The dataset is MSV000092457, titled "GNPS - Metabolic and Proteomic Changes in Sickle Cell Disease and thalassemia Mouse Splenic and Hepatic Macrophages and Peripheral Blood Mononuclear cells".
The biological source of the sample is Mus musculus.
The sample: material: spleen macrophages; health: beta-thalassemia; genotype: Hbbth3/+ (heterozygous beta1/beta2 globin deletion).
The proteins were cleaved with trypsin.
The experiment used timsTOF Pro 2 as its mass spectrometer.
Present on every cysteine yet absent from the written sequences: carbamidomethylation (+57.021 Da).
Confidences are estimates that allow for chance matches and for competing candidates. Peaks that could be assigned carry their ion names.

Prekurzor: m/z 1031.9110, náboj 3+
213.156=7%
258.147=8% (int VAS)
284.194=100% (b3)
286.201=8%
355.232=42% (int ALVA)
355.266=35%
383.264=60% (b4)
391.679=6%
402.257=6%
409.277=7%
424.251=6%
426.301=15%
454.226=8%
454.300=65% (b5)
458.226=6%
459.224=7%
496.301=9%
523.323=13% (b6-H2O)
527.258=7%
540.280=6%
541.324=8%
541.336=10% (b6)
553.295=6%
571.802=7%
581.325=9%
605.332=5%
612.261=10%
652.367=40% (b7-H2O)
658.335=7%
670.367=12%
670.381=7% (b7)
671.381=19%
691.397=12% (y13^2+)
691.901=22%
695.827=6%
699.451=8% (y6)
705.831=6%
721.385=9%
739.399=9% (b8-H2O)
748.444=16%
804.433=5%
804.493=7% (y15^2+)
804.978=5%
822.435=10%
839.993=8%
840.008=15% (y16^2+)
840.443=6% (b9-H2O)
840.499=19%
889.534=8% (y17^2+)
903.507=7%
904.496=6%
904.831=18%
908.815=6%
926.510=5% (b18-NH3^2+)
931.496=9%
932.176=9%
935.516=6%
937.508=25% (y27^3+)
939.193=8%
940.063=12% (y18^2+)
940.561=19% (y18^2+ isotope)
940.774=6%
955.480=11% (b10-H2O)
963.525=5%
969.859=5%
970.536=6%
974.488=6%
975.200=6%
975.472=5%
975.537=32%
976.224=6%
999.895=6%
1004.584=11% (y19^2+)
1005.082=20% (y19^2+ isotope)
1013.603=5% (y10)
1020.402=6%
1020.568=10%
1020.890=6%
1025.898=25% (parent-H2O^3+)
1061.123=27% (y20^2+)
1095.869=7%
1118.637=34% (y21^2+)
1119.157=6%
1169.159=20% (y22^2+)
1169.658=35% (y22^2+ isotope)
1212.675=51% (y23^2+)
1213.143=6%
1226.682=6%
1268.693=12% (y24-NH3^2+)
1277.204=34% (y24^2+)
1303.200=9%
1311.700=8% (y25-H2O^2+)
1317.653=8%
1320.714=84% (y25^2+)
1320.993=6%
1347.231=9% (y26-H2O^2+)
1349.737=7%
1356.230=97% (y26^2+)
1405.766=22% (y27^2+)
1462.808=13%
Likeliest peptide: VALVASESTDLETVALLRPDGSAVVVVLNR
How sure: 0.99
Also possible: none in contention
PTMs: none; Formula: C135H233N37O45; Monoisotopic mass: 3092.7081 Da; Bonds covered: 16 of 29; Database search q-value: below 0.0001; Protein match: Lysosomal acid glucosylceramidase (Gba1, P17439); Position in protein: 452-481; Taxon: Mus musculus; Observed mass: 3092.711 Da; Order not fixed by the main ion series: V1-L3, R18-D20, G21-V24, V25-R30